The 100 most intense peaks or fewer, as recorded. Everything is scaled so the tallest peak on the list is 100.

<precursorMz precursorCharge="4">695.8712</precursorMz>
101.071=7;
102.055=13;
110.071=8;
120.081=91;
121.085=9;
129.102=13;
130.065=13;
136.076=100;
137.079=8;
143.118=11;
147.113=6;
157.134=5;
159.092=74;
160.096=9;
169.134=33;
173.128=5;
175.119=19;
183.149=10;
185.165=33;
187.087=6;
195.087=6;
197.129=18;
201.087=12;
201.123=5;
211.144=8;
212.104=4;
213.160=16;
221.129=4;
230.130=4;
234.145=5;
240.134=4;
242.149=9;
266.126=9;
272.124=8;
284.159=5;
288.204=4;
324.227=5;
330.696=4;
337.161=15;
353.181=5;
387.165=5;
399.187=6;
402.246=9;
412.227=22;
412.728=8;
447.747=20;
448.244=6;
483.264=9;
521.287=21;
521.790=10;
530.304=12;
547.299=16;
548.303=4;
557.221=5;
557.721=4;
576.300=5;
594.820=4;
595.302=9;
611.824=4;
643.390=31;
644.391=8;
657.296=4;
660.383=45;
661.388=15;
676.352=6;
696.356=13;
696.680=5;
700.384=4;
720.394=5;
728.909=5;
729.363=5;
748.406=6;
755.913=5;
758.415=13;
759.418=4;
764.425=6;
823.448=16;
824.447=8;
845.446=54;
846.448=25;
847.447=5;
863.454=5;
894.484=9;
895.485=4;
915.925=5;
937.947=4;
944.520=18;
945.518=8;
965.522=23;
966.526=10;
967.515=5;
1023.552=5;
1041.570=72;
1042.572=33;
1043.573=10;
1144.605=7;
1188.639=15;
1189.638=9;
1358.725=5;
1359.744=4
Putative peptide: no peptide assigned

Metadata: Digest: trypsin. MS/MS on Q Exactive Plus, fragmentation by HCD.